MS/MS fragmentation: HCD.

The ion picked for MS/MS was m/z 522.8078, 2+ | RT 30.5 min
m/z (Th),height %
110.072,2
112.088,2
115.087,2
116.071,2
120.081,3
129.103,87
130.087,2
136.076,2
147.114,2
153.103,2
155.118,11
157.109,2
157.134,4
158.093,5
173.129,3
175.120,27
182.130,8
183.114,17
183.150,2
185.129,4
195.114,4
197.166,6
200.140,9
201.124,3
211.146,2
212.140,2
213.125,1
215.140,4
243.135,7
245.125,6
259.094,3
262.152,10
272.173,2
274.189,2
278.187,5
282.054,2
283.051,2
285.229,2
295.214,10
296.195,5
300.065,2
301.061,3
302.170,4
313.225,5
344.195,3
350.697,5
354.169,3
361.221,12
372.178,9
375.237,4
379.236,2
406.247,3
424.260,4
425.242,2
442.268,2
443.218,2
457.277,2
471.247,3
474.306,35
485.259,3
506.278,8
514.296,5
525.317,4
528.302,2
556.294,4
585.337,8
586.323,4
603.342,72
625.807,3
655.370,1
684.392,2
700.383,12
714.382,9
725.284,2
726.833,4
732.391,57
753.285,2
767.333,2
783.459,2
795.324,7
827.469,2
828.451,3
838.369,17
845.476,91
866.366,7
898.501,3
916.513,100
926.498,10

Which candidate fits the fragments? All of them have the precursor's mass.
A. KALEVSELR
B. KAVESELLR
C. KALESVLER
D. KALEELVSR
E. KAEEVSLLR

Answer: D
Count the b and y ions that match: 8 for A, 4 for B, 8 for C, 13 for D and 4 for E.

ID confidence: 0.99
Assignments:
* 175.120 = y1
* 262.152 = y2
* 361.221 = y3
* 474.306 = y4
* 603.342 = y5
* 732.391 = y6
* 845.476 = y7
* 916.513 = y8
* 200.140 = b2
* 313.225 = b3
* 442.268 = b4
* 684.392 = b6
* 783.459 = b7
* 157.109 = y1-H2O
* 158.093 = y1-NH3
* 245.125 = y2-NH3
* 344.195 = y3-NH3
* 457.277 = y4-NH3
* 585.337 = y5-H2O
* 586.323 = y5-NH3
* 714.382 = y6-H2O
* 827.469 = y7-H2O
* 828.451 = y7-NH3
* 898.501 = y8-H2O
* 182.130 = b2-H2O
* 183.114 = b2-NH3
* 295.214 = b3-H2O
* 296.195 = b3-NH3
* 424.260 = b4-H2O
* 425.242 = b4-NH3
* 213.125 = b4-NH3++
* 285.229 = a3
* 514.296 = prec-NH3++
* 157.134 = int. AL-CO
* 185.129 = int. AL
* 215.140 = int. LE-CO
* 243.135 = int. LE
* 259.094 = int. EE
* 354.169 = int. LEE-H2O
* 372.178 = int. LEE
* 443.218 = int. ALEE
* 471.247 = int. EELV
* 485.259 = int. LEEL
* 112.088 = immonium R-NH3